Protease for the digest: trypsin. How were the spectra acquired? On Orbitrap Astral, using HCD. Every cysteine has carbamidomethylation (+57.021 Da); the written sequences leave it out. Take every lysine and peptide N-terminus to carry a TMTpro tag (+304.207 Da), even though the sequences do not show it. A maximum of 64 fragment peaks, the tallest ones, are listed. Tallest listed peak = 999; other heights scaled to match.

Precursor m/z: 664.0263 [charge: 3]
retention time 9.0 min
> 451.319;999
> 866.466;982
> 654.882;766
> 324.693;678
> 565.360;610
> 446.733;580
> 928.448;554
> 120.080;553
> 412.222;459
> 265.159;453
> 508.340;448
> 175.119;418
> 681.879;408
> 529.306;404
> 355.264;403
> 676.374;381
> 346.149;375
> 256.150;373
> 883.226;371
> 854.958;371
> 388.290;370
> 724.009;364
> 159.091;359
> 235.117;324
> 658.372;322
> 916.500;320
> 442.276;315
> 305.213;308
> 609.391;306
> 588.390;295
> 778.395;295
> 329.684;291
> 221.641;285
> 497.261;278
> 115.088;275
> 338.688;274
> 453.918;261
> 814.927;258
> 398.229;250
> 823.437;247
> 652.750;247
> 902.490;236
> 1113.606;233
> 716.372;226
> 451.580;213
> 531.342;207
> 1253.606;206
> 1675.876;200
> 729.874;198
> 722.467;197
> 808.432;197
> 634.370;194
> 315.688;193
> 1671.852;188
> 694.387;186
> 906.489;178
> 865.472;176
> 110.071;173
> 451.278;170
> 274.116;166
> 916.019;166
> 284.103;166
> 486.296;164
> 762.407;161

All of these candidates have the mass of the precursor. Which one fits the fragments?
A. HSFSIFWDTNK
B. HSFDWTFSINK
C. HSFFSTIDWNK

Selected: C, HSFFSTIDWNK. Count the b and y ions that match: 8 for A, 8 for B and 11 for C.

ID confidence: 99%
Peaks accounted for:
y1	451.319
y2	565.360
y4	866.466
b1	442.276
b1++	221.641
b2	529.306
b2++	265.159
b3	676.374
b3++	338.688
b4	823.437
b4++	412.222
b2-H2O++	256.150
b3-H2O	658.372
b3-H2O++	329.684
b5-H2O++	446.733
b6-H2O++	497.261
H immonium	110.071
F immonium	120.080
W immonium	159.091
tag ion	305.213